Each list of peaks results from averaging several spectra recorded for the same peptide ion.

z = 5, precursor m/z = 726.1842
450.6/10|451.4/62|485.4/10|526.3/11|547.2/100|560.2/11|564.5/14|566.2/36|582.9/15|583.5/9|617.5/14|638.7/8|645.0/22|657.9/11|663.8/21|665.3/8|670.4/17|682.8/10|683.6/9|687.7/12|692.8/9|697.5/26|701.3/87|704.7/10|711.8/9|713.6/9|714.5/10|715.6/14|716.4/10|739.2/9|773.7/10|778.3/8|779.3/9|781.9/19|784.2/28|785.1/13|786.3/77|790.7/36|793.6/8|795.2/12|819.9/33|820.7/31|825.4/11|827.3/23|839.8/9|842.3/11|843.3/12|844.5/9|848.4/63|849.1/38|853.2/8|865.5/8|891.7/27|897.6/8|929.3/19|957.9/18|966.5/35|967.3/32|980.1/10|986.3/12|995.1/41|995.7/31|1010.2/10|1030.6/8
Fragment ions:
m/z 451.4: y1
m/z 564.5: y2
m/z 582.9: b9 2+
m/z 665.3: y3
m/z 819.9: b14 2+
m/z 825.4: y4
m/z 848.4: b15 2+
m/z 966.5: y14 2+
m/z 995.1: y15 2+
m/z 1030.6: y16 2+
Likeliest peptide: [iTRAQ8plex]-LSHVGPGVLSMANAGPNTN[Deamidated]GSQFFIC[Carbamidomethyl]TIK[iTRAQ8plex] (prob. 65%); [iTRAQ8plex]-LSHVGPGVLSMANAGPN[Deamidated]TNGSQFFIC[Carbamidomethyl]TIK[iTRAQ8plex] (prob. 10%); [iTRAQ8plex]-LSHVGPGVLSMANAGPNTNGSQ[Deamidated]FFIC[Carbamidomethyl]TIK[iTRAQ8plex] (prob. 10%)
The site of the modification is ambiguous.
From protein: Photosynthetic NDH subunit of lumenal location 5, chloroplastic (PNSL5, Q9ASS6)

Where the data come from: The analysed material came from Arabidopsis thaliana. Note that fragmentation was by CID. MS2 resolution: low (0.5 m/z tolerance).